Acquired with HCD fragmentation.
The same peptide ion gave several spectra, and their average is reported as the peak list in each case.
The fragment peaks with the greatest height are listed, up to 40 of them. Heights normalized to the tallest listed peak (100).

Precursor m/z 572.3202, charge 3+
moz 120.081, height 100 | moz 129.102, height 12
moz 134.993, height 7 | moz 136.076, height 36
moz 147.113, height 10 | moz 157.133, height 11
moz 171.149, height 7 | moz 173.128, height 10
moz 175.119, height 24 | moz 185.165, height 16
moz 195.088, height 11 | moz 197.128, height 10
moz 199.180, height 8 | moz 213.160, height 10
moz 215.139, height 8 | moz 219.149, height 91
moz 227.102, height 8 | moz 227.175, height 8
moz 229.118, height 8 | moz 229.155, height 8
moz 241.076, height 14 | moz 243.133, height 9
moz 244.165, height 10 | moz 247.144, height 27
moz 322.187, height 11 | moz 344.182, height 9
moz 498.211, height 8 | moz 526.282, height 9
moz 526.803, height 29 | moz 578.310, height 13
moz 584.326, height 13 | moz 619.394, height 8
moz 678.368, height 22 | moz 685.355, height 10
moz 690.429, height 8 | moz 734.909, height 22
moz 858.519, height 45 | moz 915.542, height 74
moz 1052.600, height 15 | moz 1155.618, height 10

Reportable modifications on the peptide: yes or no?
No, none.

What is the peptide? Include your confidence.
FVISLCHGPAAFLALR
Reliability: secure, 99%

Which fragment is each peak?
immonium F 120.081
y1 175.119
internal-VI-CO 185.165
internal-HG 195.088
internal-VI 213.160
a2 219.149
internal-CH 241.076
b2 247.144
y10^2 526.803
y11^2 578.310
y5 619.394
y13^2 678.368
y6 690.429
y14^2 734.909
y8 858.519
y9 915.542
y10 1052.600
y11 1155.618

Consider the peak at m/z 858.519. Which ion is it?
m/z 858.519 is y8: the last 8 residues (PAAFLALR), charge 1+.

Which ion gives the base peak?
Ion immonium F is the peak at m/z 120.081: the immonium ion of phenylalanine.

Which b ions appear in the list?
b2.